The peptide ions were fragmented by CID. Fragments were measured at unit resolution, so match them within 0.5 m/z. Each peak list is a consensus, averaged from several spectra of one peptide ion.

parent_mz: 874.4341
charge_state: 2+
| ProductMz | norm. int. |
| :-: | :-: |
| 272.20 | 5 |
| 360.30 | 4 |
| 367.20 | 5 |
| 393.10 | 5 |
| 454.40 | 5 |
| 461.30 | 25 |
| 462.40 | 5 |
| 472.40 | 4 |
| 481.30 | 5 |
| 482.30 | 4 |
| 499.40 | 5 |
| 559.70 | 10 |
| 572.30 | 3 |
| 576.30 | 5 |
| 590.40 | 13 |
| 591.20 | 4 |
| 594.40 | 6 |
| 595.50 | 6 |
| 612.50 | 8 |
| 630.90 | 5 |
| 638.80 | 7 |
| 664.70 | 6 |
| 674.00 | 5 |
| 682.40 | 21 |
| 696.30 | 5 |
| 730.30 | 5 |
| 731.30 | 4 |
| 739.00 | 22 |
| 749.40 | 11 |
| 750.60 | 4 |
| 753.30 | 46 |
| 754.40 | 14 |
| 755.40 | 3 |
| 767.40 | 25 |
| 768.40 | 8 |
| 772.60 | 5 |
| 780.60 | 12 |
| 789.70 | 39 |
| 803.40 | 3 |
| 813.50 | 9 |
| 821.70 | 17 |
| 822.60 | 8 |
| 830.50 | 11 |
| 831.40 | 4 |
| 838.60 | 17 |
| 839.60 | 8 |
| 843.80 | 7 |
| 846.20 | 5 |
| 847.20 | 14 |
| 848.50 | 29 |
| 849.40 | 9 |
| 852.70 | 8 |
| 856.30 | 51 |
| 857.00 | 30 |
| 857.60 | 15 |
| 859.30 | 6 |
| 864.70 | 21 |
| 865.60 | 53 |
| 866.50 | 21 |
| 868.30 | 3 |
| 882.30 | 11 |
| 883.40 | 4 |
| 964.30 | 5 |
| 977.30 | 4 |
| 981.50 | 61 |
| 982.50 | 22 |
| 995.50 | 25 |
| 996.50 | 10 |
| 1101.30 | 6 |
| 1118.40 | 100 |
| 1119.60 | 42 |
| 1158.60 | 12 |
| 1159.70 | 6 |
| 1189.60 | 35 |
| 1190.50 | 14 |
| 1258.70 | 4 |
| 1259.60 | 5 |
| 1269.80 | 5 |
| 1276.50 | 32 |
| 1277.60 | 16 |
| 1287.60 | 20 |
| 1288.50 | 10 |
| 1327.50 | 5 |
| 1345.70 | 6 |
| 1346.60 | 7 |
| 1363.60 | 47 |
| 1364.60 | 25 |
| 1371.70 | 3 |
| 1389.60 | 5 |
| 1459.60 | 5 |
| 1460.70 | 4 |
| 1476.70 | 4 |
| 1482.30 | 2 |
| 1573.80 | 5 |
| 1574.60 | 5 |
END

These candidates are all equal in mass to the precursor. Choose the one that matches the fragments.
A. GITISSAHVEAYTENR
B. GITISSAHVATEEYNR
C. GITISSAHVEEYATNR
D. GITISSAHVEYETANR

Option D: GITISSAHVEYETANR. Matched b and y ions stand at 23 for A, 21 for B, 25 for C and 28 for D.

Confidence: 99%
Assigned peaks: 1118.40 y9, 981.50 y8, 865.60 precursor-H2O++, 1363.60 y12, 753.30 y6, 1119.60 y9 iso1, 789.70 y14++, 1189.60 y10, 1276.50 y11, 848.50 b9-H2O, 461.30 y4, 767.40 b8, 995.50 b10, 1364.60 y12 iso1, 739.00 y13++, 982.50 y8 iso1, 682.40 y12++, 1287.60 b12, 1277.60 y11 iso1, 1190.50 y10 iso1, 754.40 y6 iso1, 590.40 y5, 1158.60 b11, 780.60 y14-H2O++, 749.40 b8-H2O, 882.30 y7, 1288.50 b12 iso1, 996.50 b10 iso1, 559.70 y9++, 849.40 b9-H2O iso1, 768.40 b8 iso1, 638.80 y11++, 1346.60 y12-NH3, 1159.70 b11 iso1, 367.20 b4-H2O, 462.40 y4 iso1, 454.40 b5-H2O, 1573.80 b15, 1476.70 y13, 750.60 b8-H2O iso1, 883.40 y7 iso1, 360.30 y3, 472.40 b5, 572.30 y5-H2O